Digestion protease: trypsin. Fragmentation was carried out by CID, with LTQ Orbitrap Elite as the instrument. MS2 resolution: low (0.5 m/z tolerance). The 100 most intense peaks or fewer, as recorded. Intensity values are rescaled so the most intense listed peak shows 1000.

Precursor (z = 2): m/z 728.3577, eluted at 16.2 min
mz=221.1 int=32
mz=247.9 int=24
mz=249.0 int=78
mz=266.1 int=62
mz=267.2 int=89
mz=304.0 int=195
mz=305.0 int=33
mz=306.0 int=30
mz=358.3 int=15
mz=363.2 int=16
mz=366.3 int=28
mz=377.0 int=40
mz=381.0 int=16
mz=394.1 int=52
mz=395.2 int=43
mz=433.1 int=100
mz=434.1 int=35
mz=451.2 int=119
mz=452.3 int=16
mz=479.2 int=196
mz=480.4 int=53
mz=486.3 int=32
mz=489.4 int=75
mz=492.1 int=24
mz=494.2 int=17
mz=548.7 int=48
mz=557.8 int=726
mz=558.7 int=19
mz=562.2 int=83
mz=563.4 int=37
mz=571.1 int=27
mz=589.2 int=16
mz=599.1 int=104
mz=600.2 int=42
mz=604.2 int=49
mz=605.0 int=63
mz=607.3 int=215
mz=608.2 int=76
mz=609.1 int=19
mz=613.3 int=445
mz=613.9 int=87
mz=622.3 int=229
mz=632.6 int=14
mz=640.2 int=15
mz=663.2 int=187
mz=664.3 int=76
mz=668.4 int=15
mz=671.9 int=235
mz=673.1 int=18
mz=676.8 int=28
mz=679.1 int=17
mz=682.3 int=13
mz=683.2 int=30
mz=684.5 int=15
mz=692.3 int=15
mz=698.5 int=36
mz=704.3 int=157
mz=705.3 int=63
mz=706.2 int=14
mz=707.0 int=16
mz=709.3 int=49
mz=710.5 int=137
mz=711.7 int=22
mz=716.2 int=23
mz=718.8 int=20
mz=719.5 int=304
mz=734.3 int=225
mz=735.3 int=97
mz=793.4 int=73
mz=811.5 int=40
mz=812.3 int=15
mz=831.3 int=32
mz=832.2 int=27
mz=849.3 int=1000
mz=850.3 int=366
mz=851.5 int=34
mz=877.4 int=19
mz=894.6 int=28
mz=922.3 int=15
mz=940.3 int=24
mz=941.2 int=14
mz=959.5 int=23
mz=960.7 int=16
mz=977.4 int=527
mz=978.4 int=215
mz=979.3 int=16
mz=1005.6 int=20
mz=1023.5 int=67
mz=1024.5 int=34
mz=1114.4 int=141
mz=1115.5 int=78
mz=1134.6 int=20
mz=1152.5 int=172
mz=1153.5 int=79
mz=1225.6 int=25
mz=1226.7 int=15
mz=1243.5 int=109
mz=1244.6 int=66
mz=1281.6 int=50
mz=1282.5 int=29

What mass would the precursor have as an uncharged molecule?
The neutral mass is 1454.701 Da, from (m/z − 1.00728) × 2.

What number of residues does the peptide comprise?
It contains 12 residues.

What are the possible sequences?
IVEHKDATEEER (confidence 99%)

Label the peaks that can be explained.
| m/z | ion |
|---|---|
| 304.0 | y2 |
| 433.1 | y3 |
| 562.2 | y4 |
| 663.2 | y5 |
| 734.3 | y6 |
| 849.3 | y7 |
| 977.4 | y8 |
| 1114.4 | y9 |
| 557.8 | y9 2+ |
| 1243.5 | y10 |
| 622.3 | y10 2+ |
| 671.9 | y11 2+ |
| 479.2 | b4 |
| 607.3 | b5 |
| 793.4 | b7 |
| 1023.5 | b9 |
| 1152.5 | b10 |
| 1281.6 | b11 |
| 716.2 | y6-H2O |
| 831.3 | y7-H2O |
| 613.3 | y10-H2O 2+ |
| 704.3 | b6-H2O |
| 1005.6 | b9-H2O |
| 451.2 | a4 |
| 719.5 | parent-H2O 2+ |
| 434.1 | y3 M+1 |
| 563.4 | y4 M+1 |
| 608.2 | b5 M+1 |
| 664.3 | y5 M+1 |
| 735.3 | y6 M+1 |
| 850.3 | y7 M+1 |
| 978.4 | y8 M+1 |
| 1024.5 | b9 M+1 |
| 1115.5 | y9 M+1 |
| 1153.5 | b10 M+1 |
| 1244.6 | y10 M+1 |
| 1282.5 | b11 M+1 |